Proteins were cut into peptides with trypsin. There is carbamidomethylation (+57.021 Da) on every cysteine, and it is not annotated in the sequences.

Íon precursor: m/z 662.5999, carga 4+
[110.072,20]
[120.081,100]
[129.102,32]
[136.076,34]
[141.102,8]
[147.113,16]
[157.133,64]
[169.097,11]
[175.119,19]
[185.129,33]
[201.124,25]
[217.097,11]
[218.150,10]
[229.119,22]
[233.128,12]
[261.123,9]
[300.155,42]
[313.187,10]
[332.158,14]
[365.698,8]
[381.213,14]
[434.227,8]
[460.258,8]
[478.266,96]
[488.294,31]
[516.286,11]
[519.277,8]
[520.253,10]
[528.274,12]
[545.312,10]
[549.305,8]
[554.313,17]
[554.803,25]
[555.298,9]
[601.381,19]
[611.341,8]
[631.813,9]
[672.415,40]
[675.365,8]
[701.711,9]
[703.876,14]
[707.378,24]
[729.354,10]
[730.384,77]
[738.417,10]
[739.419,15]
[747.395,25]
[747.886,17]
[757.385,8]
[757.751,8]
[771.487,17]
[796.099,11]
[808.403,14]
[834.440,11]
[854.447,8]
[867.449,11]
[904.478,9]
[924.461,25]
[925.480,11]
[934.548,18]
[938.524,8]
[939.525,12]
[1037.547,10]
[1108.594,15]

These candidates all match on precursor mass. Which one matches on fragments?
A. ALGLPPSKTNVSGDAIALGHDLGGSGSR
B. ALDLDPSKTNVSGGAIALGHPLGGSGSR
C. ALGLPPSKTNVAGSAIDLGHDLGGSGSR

(B)

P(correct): 99%
Fragment matches: imm. H at 110.072 | a2 at 157.133 | y1 at 175.119 | b2 at 185.129 | b3 at 300.155 | int(PSK) at 313.187 | y8²⁺ at 365.698 | y9²⁺ at 434.227 | y11²⁺ at 519.277 | y6 at 520.253 | b5 at 528.274 | y12²⁺ at 554.803 | y13²⁺ at 611.341 | y15²⁺ at 675.365 | y16²⁺ at 703.876 | y23³⁺ at 707.378 | y8 at 730.384 | y17²⁺ at 747.395 | b26³⁺ at 796.099 | y9 at 867.449 | y20²⁺ at 904.478 | y10 at 924.461 | y11 at 1037.547 | y12 at 1108.594